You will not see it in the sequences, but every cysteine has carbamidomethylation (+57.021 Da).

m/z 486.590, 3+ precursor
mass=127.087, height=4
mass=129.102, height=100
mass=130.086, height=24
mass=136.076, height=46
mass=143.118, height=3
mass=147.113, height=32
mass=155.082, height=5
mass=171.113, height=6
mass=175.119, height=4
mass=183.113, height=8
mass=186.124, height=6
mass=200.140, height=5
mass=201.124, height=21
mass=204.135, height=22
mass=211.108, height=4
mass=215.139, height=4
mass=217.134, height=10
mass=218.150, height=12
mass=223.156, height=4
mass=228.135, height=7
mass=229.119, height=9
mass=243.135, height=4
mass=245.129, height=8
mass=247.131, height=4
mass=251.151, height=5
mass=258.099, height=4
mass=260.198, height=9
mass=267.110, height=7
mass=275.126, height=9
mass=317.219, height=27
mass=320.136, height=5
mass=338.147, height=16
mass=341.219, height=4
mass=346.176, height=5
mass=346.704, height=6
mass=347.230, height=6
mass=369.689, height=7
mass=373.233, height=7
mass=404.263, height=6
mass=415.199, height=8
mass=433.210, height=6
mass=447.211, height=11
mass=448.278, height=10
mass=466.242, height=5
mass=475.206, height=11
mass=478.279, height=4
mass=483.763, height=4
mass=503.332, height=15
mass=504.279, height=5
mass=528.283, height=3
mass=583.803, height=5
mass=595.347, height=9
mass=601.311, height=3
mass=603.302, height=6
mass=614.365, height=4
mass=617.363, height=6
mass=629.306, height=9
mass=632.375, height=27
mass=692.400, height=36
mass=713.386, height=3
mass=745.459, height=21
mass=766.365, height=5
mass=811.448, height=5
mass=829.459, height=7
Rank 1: YKAEHHPFTSIK [near certain]
Modified residues: none | Molecular formula: C68H100N18O18 | Cleavages seen: 9 of 11 | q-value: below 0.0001 | Organism: Fusobacterium nucleatum | Observed mass: 1456.748 Da
Peak assignments: 129.102 -> y1-H2O, 130.086 -> y1-NH3, 136.076 -> immonium Y, 147.113 -> y1, 260.198 -> y2, 320.136 -> internal-AEH-H2O, 338.147 -> internal-AEH, 346.176 -> b3-NH3, 346.704 -> y6++, 347.230 -> y3, 433.210 -> internal-PFTS, 448.278 -> y4, 466.242 -> internal-KAEH, 475.206 -> internal-AEHH, 483.763 -> y8++, 583.803 -> y10++, 595.347 -> y5, 601.311 -> a5, 629.306 -> b5, 692.400 -> y6, 766.365 -> b6, 811.448 -> y7-H2O, 829.459 -> y7
Probable second peptide in the scan: EVIEVTRK, 2+, precursor 487.29. Ions: 229.119 -> b2, 404.263 -> y3, 503.332 -> y4, 632.375 -> y5, 745.459 -> y6

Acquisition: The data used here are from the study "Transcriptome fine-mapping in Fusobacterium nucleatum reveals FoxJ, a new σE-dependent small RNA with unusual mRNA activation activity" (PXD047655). The sample analysed here came from Fusobacterium nucleatum subsp. nucleatum ATCC 23726. The sample: strain: ATCC 23726; material: cells; genome: NZ_CP028109.1. Proteins were digested with trypsin. Instrument = Orbitrap Fusion; fragmentation = HCD.